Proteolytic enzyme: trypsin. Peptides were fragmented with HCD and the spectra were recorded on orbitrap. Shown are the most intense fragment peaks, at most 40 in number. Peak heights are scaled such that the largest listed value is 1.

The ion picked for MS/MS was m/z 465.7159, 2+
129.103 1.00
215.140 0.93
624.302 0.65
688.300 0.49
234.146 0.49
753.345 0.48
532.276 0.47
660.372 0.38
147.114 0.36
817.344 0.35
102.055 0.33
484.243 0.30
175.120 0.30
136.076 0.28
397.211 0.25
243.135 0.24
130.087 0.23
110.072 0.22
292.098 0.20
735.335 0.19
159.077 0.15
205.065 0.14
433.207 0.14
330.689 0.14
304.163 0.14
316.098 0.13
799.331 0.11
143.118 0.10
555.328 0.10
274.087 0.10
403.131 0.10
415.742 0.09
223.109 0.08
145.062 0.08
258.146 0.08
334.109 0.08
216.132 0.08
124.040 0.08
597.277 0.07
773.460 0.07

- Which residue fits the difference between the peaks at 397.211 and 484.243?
  With a residue mass of 87.032, serine (S) matches the gap of 87.032.

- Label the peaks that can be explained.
  129.103 is y1-H2O; 215.140 is a2; 624.302 is y6-CH4SO; 688.300 is y6; 234.146 is y2; 753.345 is y7-CH4SO; 147.114 is y1; 817.344 is y7; 102.055 is imm. E; 484.243 is y4; 136.076 is imm. Y; 397.211 is y3; 243.135 is b2; 130.087 is y1-NH3; 292.098 is internal-GM[+15.9949]S; 205.065 is internal-GM[+15.9949]; 316.098 is internal-EGM[+15.9949]-H2O; 799.331 is y7-H2O; 274.087 is internal-GM[+15.9949]S-H2O; 334.109 is internal-EGM[+15.9949]; 216.132 is y2-H2O

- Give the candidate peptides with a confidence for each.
  LEGM[+15.9949]SYSK
Match confidence: secure, 99%

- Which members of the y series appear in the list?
  y1, y2, y3, y4, y6 and y7.

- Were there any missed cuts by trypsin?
  No missed sites.